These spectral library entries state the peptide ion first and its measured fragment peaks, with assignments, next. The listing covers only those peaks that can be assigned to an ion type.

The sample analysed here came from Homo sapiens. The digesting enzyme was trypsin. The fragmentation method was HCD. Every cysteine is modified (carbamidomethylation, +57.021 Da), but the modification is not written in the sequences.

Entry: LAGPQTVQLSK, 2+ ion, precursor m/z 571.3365
127.0875 165 GP-CO internal
129.1028 581 y1-H2O+
147.1136 239 y1+
155.0825 212 GP internal
157.1341 471 a2+
185.1292 225 b2+
201.1242 118 TV internal
226.1189 144 PQ internal
234.1454 153 y2+
242.1525 124 b3+
450.7641 763 y8++
458.2634 127 y4-NH3+
479.2766 183 y9++
574.3513 172 y5+
675.4069 999 y6+
900.5327 155 y8+
957.5385 695 y9+
Assignment confidence: 0.99

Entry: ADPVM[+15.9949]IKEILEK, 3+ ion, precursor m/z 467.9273
129.1024 230 y1-H2O+
130.0865 135 y1-NH3+
147.1130 226 y1+
159.0766 457 a2+
187.0715 471 b2+
258.1449 134 y2-H2O+
276.1551 126 y2+
344.1642 233 PVM[+15.9949] internal
389.2391 107 y3+
405.9055 829 y10+++
478.2964 98 y8-CH4SO++
502.3253 85 y4+
510.2946 300 y8++
527.8281 130 y9-CH4SO++
559.8283 300 y9++
576.3559 410 y10-CH4SO++
608.3549 999 y10++
613.3595 49 y5-H2O+
631.3631 145 y5+
665.8680 49 y11++
714.3813 53 PVM[+15.9949]IKE internal
759.4623 139 y6+
872.5452 132 y7+
955.5821 153 y8-CH4SO+
1019.5812 128 y8+
Assignment confidence: 0.99

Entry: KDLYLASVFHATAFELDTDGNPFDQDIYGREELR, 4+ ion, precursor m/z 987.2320
110.0716 999 Imm-H
120.0809 504 Imm-F
136.0757 564 Imm-Y
175.1189 326 y1+
201.1232 137 DL-CO internal
209.1039 84 HA internal
226.1184 423 b2-H2O+
227.1022 134 b2-NH3+
229.1176 130 DL internal
244.1290 295 b2+
249.1594 151 LY-CO internal
277.1183 71 FE internal
277.1544 120 LY internal
285.1339 109 FH internal
288.2026 441 y2+
339.2027 140 b3-H2O+
357.2136 184 b3+
360.1541 81 PFD internal
392.1809 111 DLY internal
492.2831 79 a4+
518.2831 296 y8++
520.2776 119 b4+
587.8157 168 b10++
603.2407 89 PFDQD internal
605.3661 66 a5+
623.3376 106 b11++
631.3149 91 y10-NH3++
633.3613 99 b5+
639.8245 460 y10++
664.8524 135 b12-H2O++
700.3727 88 b13-H2O++
704.3982 82 b6+
742.3835 78 y6-NH3+
819.3979 236 y13++
890.4935 111 b8+
904.9318 736 y15++
905.4331 906 y15++ iso1
962.4436 81 y16++
1012.9706 313 y17++
1019.5631 69 b9-H2O+
1035.5632 167 y8+
1037.5660 230 b9+
1070.4794 169 y18++
1127.0275 146 y19++
1191.5504 107 y20++
1261.6165 87 y10-NH3+
1265.0887 121 y21++
1278.6494 163 y10+
1300.6061 66 y22++
1301.1053 118 y22++ iso1
1351.1312 108 y23++
1386.6462 117 y24++
Assignment confidence: 0.99